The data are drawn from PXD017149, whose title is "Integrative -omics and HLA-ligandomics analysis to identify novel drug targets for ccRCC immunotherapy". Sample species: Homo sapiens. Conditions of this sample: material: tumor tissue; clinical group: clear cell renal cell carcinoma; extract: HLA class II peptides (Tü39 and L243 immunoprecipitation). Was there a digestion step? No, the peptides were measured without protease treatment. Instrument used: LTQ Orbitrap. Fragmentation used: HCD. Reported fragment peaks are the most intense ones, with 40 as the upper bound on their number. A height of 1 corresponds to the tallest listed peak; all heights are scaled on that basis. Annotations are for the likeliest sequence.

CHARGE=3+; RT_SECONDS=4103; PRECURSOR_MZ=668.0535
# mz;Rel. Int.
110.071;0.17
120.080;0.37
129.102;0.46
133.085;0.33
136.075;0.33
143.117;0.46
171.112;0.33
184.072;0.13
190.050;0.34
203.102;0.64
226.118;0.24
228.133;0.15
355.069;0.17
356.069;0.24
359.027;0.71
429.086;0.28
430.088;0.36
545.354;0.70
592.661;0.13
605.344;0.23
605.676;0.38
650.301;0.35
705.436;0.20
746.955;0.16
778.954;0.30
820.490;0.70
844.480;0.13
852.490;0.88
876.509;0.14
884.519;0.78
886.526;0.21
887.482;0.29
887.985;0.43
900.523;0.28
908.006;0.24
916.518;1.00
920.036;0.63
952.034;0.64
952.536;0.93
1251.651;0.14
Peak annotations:
m/z 203.102: y2
m/z 705.436: y11^2
m/z 778.954: y12^2
m/z 852.490: y13^2
m/z 916.518: y14^2
m/z 952.034: y15^2
m/z 171.112: b2
m/z 900.523: b14^2
m/z 746.955: y12-64^2
m/z 820.490: y13-64^2
m/z 884.519: y14-64^2
m/z 908.006: y14-17^2
m/z 920.036: y15-64^2
m/z 143.117: a2
m/z 120.080: imm(F)
m/z 952.536: y15^2 iso1
Proposed sequence: VAQFM(+15.99)WIIRKRIQLPS (0.90)
PTMs: oxidation on M5
Chemical formula: C93H152N26O21S
Theoretical neutral mass: 2001.1346 Da
Precursor mass error: +2.0 ppm
Share of listed intensity explained: 55%
Bond coverage: 6 of 15
From protein: Gamma-aminobutyric acid receptor-associated protein-like 2 (GABARAPL2, P60520)
Neutral mass: 2001.139 Da
Order taken from the database: W6-L14, P15-S16